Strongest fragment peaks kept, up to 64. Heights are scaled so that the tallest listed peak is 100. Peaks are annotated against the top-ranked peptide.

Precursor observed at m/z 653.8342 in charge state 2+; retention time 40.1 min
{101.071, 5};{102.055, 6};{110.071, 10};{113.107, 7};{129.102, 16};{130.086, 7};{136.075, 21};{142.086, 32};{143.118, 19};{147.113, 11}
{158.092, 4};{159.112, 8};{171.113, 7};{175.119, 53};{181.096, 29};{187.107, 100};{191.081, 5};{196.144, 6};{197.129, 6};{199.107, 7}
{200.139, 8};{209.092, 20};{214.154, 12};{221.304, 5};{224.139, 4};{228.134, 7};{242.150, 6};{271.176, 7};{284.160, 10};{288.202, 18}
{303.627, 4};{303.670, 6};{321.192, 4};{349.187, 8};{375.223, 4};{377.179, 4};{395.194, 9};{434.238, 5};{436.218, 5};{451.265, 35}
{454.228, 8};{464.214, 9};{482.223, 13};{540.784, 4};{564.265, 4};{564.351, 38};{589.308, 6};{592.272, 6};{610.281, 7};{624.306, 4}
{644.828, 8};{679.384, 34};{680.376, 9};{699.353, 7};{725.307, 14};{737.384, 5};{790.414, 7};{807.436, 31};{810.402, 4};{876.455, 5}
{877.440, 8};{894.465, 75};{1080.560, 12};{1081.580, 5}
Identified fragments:
ion	m/z
y1 +R	175.119
y2 +L	288.202
y3 +Y	451.265
y4 +I	564.351
y5 +D	679.384
y6 +Q	807.436
y7 +S	894.465
y8 +K[+58.0055]	1080.560
y8^2	540.784
y9^2 +P	589.308
y1-17	158.092
y2-17	271.176
y3-17	434.238
y6-17	790.414
y7-18	876.455
y7-17	877.440
b2-18	209.092
b3-18	395.194
b4-18	482.223
b5-18	610.281
b6-18	725.307
a1	102.055
a2	199.107
precursor-18^2	644.828
internal PK[+58.0055]	284.160
imm(Q)	101.071
imm(Y)	136.075
Shortlist:
* EPK[+58.0055]SQDIYLR (more likely than not)
Measured neutral mass: 1305.654 Da

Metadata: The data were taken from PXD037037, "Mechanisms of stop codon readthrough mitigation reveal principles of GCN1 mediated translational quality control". The study's record names Caenorhabditis elegans and Homo sapiens. The proteins underwent trypsin digestion. Measured on Q Exactive HF (HCD).